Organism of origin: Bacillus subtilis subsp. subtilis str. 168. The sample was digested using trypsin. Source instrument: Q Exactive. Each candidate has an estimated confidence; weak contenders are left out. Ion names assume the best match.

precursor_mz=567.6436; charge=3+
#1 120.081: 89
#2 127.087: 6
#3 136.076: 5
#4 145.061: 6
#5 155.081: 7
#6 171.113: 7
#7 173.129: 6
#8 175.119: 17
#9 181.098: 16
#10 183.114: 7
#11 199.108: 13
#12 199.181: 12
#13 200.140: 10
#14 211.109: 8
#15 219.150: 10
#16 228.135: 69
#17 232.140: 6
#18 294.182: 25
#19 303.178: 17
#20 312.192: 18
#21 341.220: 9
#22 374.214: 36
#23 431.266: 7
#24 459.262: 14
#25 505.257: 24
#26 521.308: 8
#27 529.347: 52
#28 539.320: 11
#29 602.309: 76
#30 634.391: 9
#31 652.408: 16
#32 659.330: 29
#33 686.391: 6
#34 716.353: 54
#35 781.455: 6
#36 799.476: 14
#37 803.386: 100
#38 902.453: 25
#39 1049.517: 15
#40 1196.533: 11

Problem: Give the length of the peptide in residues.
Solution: 17 residues long.

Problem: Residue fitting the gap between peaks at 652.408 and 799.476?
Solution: For a gap of 147.068, the match is phenylalanine (F), with residue mass 147.068.

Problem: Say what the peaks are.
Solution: 175.119 (y1 +R), 232.140 (y2 +G), 303.178 (y3 +A), 374.214 (y4 +A), 505.257 (y5 +M), 602.309 (y6 +P), 659.330 (y7 +G), 716.353 (y8 +G), 803.386 (y9 +S), 902.453 (y10 +V), 1049.517 (y11 +F), 228.135 (b2 +IN), 341.220 (b3 +I), 539.320 (b5 +PT), 652.408 (b6 +I), 799.476 (b7 +F), 211.109 (b2-NH3), 521.308 (b5-H2O), 634.391 (b6-H2O), 781.455 (b7-H2O), 200.140 (a2), 127.087 (int. GP-CO), 145.061 (int. SG), 155.081 (int. GP), 171.113 (int. PT-CO), 181.098 (int. PT-H2O), 199.108 (int. PT), 294.182 (int. IPT-H2O), 312.192 (int. IPT), 459.262 (int. PTIF), 120.081 (imm. F)

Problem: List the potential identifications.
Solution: INIPTIFVSGGPMAAGR (prob. 99%)

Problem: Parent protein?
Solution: Dihydroxy-acid dehydratase (ilvD, P51785), residues 136 to 152.

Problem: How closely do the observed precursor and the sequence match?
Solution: Using the theoretical m/z of 567.6433, one obtains an error of +0.6 ppm.

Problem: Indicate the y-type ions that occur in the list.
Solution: y1, y2, y3, y4, y5, y6, y7, y8, y9, y10 and y11.